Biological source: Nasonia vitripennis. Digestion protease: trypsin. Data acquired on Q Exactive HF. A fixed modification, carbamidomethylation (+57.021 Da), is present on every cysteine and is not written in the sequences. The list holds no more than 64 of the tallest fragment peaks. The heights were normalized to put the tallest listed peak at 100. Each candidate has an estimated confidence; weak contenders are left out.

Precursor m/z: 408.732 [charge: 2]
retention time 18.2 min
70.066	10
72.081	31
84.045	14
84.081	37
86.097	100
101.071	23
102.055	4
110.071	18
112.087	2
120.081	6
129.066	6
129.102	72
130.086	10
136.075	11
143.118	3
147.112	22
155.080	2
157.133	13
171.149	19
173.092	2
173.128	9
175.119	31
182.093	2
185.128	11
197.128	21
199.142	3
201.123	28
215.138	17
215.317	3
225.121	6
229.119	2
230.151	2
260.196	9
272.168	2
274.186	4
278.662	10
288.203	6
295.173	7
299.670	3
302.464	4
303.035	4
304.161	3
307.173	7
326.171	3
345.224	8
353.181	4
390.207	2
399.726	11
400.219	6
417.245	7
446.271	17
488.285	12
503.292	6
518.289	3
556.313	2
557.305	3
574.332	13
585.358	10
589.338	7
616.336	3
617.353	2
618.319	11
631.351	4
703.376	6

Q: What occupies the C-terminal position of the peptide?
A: Arginine, R.

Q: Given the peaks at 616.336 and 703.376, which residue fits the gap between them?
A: A gap of 87.040 fits serine (S), residue mass 87.032.

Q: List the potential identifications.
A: ISQALER - probable, 95%

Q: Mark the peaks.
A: 84.045 immonium E-H2O; 86.097 immonium L/I; 101.071 immonium Q; 102.055 immonium E; 112.087 immonium R-NH3; 173.128 a2; 175.119 y1; 201.123 b2; 299.670 y5-H2O++; 304.161 y2; 399.726 precursor-H2O++; 400.219 b4; 417.245 y3; 488.285 y4; 616.336 y5; 703.376 y6